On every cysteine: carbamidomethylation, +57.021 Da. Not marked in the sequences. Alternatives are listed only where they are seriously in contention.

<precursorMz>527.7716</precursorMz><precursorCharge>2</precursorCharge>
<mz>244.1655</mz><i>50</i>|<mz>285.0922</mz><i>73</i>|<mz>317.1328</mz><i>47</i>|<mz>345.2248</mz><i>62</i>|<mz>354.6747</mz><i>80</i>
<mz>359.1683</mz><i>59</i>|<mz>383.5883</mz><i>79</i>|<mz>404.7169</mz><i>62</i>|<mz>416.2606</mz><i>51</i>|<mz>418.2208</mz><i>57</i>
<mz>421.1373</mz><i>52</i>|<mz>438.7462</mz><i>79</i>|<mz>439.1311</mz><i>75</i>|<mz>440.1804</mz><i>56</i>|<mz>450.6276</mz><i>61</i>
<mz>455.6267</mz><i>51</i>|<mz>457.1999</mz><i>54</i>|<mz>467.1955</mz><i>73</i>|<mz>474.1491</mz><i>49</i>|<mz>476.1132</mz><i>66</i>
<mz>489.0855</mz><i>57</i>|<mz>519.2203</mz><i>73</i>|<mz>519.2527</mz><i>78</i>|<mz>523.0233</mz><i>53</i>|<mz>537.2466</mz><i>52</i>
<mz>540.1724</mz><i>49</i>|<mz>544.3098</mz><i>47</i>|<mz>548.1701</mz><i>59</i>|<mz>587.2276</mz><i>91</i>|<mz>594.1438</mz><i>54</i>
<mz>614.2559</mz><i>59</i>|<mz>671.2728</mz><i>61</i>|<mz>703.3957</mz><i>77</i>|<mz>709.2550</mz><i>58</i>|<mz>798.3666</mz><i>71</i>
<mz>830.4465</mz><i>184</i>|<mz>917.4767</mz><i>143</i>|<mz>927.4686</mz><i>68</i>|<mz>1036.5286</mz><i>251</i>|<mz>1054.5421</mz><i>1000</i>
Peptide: HSQSAQAVAR
Conf.: confident
PTMs: none | Elemental formula: C42H71N17O15 | Error: -2.8 ppm | Intensity explained: 42% | Backbone bonds with an ion: 6 of 9 | Protein: L-methionine gamma-lyase (CCNA_03271, A0A0H3CCV9) | Protein positions: 267-276 | Neutral mass: 1053.529 Da | Residues whose order the peaks leave open: Q3-S4, V8-R10
Peak assignments:
precursor: 1054.5421
y8: 830.4465
y9: 917.4767
precursor-NH3++: 519.2527
y3: 345.2248
b4: 440.1804
y4: 416.2606
y5: 544.3098

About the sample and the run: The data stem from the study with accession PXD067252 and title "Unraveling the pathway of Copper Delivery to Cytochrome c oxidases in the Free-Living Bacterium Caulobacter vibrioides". The sample under study is from Caulobacter vibrioides NA1000. Recorded for this sample: strain: NA1000; material: whole cells. Peptides were generated by digestion with trypsin. Instrument = timsTOF Pro.